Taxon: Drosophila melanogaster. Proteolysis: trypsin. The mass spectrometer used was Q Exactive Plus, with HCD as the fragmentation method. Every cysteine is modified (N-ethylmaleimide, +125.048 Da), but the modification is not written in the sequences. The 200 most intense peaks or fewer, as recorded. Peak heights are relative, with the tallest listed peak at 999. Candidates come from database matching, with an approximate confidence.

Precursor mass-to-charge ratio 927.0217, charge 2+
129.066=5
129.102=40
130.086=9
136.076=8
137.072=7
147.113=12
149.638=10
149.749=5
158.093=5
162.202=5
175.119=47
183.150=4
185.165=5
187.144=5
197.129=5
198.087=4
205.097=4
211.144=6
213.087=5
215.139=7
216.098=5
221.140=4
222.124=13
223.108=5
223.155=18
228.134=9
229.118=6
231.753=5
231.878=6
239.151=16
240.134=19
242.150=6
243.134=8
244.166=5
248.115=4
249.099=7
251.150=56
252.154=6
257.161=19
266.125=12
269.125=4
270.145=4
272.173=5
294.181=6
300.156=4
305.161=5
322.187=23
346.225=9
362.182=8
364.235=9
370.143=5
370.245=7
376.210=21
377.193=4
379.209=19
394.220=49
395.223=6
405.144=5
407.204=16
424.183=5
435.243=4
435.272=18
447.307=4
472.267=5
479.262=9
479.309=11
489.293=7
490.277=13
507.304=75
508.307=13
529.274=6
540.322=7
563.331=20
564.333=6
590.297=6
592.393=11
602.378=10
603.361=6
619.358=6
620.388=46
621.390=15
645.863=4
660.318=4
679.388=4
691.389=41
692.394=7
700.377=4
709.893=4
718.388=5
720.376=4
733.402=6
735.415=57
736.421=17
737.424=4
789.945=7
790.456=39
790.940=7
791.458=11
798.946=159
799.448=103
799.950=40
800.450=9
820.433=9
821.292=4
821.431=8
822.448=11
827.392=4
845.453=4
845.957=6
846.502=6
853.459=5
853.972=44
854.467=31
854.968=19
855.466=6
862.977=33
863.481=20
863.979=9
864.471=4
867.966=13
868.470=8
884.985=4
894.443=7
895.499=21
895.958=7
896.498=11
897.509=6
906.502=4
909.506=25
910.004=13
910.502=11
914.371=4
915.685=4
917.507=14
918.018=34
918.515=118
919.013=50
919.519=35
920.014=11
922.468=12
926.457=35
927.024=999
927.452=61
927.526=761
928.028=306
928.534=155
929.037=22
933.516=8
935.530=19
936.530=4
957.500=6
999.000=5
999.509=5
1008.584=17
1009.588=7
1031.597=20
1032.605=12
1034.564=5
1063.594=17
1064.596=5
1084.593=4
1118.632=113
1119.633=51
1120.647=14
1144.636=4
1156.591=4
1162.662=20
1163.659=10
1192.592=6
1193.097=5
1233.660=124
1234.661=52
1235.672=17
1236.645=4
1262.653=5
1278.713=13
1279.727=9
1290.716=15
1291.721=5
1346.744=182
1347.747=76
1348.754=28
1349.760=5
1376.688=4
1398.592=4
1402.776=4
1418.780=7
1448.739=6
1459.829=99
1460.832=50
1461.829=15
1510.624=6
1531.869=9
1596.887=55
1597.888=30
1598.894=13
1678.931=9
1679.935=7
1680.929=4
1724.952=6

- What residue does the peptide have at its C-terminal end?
  It is arginine (R).

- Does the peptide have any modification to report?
  None to report.

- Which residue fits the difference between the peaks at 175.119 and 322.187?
  The interval measures 147.068 and matches phenylalanine (F), residue mass 147.068.

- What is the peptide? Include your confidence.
  KQHLLDSLQVQQLFR (prob. 0.99)

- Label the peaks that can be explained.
  175.119 → y1
322.187 → y2
435.272 → y3
563.331 → y4
691.389 → y5
790.456 → y6
918.515 → y7
1031.597 → y8
1118.632 → y9
1233.660 → y10
1346.744 → y11
1459.829 → y12
1596.887 → y13
798.946 → y13²⁺
1724.952 → y14
862.977 → y14²⁺
257.161 → b2
394.220 → b3
507.304 → b4
620.388 → b5
735.415 → b6
822.448 → b7
935.530 → b8
1063.594 → b9
1162.662 → b10
1290.716 → b11
645.863 → b11²⁺
1418.780 → b12
709.893 → b12²⁺
1531.869 → b13
1678.931 → b14
158.093 → y1-NH3
305.161 → y2-NH3
789.945 → y13-H2O²⁺
853.972 → y14-H2O²⁺
239.151 → b2-H2O
240.134 → b2-NH3
376.210 → b3-H2O
377.193 → b3-NH3
489.293 → b4-H2O
490.277 → b4-NH3
602.378 → b5-H2O
603.361 → b5-NH3
718.388 → b6-NH3
479.309 → a4
592.393 → a5
918.018 → prec-H2O²⁺
927.024 → prec²⁺
223.155 → internal HL-CO
228.134 → internal QV
229.118 → internal LD
242.150 → internal LQ
251.150 → internal HL
266.125 → internal QH
364.235 → internal HLL
379.209 → internal QHL
479.262 → internal HLLD
252.154 → internal HL iso1
395.223 → b3 iso1
508.307 → b4 iso1
564.333 → y4 iso1
621.390 → b5 iso1
692.394 → y5 iso1
736.421 → b6 iso1
737.424 → b6 iso2
791.458 → y6 iso1
799.448 → y13²⁺ iso1
799.950 → y13²⁺ iso2
800.450 → y13²⁺ iso3
854.467 → y14-H2O²⁺ iso1
854.968 → y14-H2O²⁺ iso2
855.466 → y14-H2O²⁺ iso3
863.481 → y14²⁺ iso1
863.979 → y14²⁺ iso2
919.519 → y7 iso1
927.526 → prec²⁺ iso1
928.028 → prec²⁺ iso2
928.534 → prec²⁺ iso3
936.530 → b8 iso1
1032.605 → y8 iso1
1064.596 → b9 iso1
1119.633 → y9 iso1
1163.659 → b10 iso1
1234.661 → y10 iso1
1235.672 → y10 iso2
1291.721 → b11 iso1
1347.747 → y11 iso1
1348.754 → y11 iso2
1349.760 → y11 iso3
1460.832 → y12 iso1
1461.829 → y12 iso2
1597.888 → y13 iso1
1598.894 → y13 iso2
1679.935 → b14 iso1
1680.929 → b14 iso2

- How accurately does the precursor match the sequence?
  Taking 927.0232 as the calculated m/z, the error equals -1.7 ppm.